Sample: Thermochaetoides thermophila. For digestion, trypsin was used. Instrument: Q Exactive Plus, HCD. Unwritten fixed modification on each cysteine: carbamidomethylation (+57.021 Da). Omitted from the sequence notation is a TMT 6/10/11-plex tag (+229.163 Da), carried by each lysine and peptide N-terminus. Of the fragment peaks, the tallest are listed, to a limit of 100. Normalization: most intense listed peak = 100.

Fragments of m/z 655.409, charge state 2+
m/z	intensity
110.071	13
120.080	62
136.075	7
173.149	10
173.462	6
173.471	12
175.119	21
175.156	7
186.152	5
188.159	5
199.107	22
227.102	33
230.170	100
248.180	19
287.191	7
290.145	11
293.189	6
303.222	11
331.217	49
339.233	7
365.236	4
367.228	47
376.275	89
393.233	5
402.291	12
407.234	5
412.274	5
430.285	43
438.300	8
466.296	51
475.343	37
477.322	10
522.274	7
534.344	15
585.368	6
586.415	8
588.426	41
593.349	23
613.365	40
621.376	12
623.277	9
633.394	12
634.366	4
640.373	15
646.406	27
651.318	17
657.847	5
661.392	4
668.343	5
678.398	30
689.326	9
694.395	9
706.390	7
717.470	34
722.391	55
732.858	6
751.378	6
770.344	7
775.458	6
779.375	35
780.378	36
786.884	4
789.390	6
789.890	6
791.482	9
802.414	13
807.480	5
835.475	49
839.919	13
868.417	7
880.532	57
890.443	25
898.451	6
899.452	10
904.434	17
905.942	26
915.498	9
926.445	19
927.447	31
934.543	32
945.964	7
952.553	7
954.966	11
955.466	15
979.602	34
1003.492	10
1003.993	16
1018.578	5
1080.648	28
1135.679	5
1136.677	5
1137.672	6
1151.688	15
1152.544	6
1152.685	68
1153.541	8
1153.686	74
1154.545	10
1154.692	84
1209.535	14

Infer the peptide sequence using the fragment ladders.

The precursor's neutral mass is 1308.803 Da, given m/z 655.409 and charge 2+.

The y ions, taken from the C-terminus, build up from water plus a proton (19.018):
y1 376.275: +357.257 = K(+229.16)
y2 475.343: +99.068 = V
y3 588.426: +113.083 = L/I
y4 717.470: +129.044 = E
y5 880.532: +163.062 = Y
y6 979.602: +99.070 = V
Taking the last y ion from MH+ leaves 330.21 = T with the terminal +229.16

b fragments, read from the N-terminus, starting with one proton (1.007):
b1 331.217: +330.210 = T with the terminal +229.16
b2 430.285: +99.068 = V
b3 593.349: +163.064 = Y
b4 722.391: +129.042 = E
b5 835.475: +113.084 = L/I
b6 934.543: +99.068 = V
What is left from the last b ion to MH+ less water: 357.26 = K(+229.16)

Peptide: TVYELVK | calculated mass: 1308.806 Da. The mass differences alone cannot distinguish L from I.

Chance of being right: 99%
Annotation:
mz,ion
376.275,y1 +K
475.343,y2 +V
588.426,y3 +L
717.470,y4 +E
880.532,y5 +Y
979.602,y6 +V
331.217,b1 +T
430.285,b2 +V
593.349,b3 +Y
722.391,b4 +E
835.475,b5 +L
934.543,b6 +V
412.274,b2-H2O
303.222,a1
402.291,a2
694.395,a4
807.480,a5
646.406,parent-H2O^2+
136.075,Imm-Y
230.170,tag ion